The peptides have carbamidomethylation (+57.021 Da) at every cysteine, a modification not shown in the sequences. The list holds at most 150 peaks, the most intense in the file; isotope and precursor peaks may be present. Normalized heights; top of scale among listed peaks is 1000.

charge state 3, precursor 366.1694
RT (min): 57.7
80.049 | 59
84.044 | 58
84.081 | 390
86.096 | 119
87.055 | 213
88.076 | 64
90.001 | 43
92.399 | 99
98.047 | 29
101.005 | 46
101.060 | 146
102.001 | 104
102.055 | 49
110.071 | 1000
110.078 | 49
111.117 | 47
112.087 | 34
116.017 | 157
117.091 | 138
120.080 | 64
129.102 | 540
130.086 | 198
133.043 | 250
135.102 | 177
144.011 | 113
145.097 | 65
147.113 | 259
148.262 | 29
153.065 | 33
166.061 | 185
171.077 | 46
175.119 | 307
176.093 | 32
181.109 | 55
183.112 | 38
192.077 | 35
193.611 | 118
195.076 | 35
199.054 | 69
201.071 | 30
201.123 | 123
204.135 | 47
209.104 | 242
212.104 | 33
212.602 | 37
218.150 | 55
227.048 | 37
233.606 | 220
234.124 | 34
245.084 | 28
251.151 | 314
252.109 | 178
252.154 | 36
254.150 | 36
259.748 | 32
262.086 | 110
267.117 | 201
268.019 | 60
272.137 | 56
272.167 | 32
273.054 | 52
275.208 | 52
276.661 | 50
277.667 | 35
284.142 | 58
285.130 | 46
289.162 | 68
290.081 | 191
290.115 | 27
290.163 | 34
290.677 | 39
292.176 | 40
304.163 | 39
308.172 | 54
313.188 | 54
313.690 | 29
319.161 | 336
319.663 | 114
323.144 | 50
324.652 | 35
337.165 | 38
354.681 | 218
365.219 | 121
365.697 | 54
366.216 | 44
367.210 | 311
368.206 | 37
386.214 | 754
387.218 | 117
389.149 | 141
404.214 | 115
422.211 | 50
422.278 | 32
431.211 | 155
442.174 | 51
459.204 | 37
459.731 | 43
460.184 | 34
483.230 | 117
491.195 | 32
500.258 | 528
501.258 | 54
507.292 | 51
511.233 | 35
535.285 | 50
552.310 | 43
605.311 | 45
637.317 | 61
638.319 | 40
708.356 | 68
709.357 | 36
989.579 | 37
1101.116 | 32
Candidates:
* CEVAHNPNR, high, 99%
Modifications: only the fixed ones
Molecular formula: C43H69N17O15S
Mass error: -1.5 ppm
Cleavages seen: 7 of 8
Protein: Peptidyl-prolyl cis-trans isomerase (F7218_03255, A0A221J901)
Residues: 88-96
Residues whose order the peaks leave open: C1-E2
Peak identities: 84.044 is imm(E-H2O), 87.055 is imm(N), 102.055 is imm(E), 110.071 is imm(H), 112.087 is imm(R-NH3), 133.043 is a1, 175.119 is y1, 181.109 is internal AH-CO, 193.611 is y3 2+, 209.104 is internal AH, 212.104 is internal NP, 252.109 is internal HN, 262.086 is a2, 272.137 is y2-NH3, 289.162 is y2, 290.081 is b2, 308.172 is internal VAH, 319.161 is y5 2+, 319.663 is y5 2+ M+1, 323.144 is internal AHN, 354.681 is y6 2+, 368.206 is y3-H2O, 386.214 is y3, 387.218 is y3 M+1, 389.149 is b3, 404.214 is y7 2+, 442.174 is b4-H2O, 459.731 is y8-H2O 2+, 460.184 is b4, 483.230 is y4-NH3, 500.258 is y4, 501.258 is y4 M+1, 637.317 is y5, 638.319 is y5 M+1, 708.356 is y6, 709.357 is y6 M+1

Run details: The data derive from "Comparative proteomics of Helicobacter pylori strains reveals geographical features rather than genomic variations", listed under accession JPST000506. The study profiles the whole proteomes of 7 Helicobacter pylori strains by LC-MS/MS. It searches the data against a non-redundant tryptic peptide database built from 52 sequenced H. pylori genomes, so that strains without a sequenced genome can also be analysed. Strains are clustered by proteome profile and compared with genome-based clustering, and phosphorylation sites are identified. Experimental condition: organism: Helicobacter pylori. Proteolysis: trypsin.